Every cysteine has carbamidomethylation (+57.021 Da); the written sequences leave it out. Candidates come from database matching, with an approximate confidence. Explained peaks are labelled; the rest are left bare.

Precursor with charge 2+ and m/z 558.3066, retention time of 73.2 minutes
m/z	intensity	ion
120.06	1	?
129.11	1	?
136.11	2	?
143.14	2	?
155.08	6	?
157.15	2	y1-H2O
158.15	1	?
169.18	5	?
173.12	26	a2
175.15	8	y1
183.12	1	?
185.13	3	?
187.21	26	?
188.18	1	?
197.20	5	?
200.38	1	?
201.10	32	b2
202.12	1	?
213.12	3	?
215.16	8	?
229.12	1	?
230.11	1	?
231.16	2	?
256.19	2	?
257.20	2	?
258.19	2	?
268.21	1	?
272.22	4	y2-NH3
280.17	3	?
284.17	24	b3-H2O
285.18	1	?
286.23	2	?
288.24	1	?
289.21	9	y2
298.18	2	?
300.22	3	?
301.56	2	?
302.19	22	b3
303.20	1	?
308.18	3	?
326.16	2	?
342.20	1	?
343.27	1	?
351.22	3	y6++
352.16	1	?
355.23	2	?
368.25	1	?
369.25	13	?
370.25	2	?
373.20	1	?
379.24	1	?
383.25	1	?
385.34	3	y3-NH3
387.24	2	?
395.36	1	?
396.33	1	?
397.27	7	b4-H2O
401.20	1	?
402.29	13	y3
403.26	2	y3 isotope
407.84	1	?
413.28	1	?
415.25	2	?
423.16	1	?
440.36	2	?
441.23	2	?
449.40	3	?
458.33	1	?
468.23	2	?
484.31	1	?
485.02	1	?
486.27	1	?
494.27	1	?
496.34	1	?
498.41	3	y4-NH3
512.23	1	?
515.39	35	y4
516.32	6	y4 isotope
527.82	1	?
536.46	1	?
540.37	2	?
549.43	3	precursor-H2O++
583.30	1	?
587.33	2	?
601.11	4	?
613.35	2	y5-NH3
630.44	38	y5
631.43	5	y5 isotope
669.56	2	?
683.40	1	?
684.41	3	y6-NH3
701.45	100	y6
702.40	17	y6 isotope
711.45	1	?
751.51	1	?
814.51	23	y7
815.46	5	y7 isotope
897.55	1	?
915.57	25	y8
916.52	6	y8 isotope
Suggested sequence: AETIADLLNR
How sure: 99%
Modifications: none | Formula: C47H82N14O17 | Monoisotopic mass: 1114.5982 Da | Precursor mass error: +0.4 ppm | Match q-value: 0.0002 | Measured neutral mass: 1114.599 Da

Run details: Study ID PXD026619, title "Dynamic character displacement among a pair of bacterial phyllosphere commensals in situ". Species listed for the study: Rhizobium sp. Leaf68 and Sphingomonas sp. Leaf257. Digestion of the proteins employed trypsin. MS instrument: Orbitrap Fusion | fragmentation: HCD. Fragment masses are of low resolution, good to about 0.5 m/z.